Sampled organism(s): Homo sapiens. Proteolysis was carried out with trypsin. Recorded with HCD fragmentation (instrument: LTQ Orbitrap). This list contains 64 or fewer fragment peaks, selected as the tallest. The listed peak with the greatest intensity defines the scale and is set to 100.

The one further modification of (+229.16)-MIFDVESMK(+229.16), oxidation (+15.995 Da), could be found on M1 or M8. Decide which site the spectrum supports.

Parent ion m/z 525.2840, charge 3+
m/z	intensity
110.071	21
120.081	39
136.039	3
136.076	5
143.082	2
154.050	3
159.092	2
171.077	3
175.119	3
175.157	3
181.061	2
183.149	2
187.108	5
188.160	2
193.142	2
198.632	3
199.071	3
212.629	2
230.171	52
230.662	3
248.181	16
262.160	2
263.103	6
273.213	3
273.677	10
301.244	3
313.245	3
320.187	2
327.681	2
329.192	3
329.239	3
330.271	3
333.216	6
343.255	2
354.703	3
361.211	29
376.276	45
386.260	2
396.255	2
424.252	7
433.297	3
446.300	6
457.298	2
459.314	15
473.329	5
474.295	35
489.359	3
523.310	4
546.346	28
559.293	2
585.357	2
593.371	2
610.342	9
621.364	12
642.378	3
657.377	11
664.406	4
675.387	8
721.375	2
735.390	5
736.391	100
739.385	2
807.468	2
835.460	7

The ion evidence from b1 at 361.211, b2 at 474.295 and b4 at 736.391 matches a modified M8 and not a modification on M1. Site assignment: M8 ((+229.16)-MIFDVESM(+15.99)K(+229.16)).

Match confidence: 99%
Marked peaks:
736.39  b4
230.17  intact tag
376.28  y1
120.08  Imm-F
474.30  b2
361.21  b1
546.35  y3-CH4SO
459.31  y2-CH4SO
621.36  b3
610.34  y3
675.39  y4-CH4SO
835.46  b5
263.10  FD internal
333.22  a1
446.30  a2
523.31  y2
739.39  y4
593.37  a3
807.47  a5
721.38  y4-H2O
262.16  y2²⁺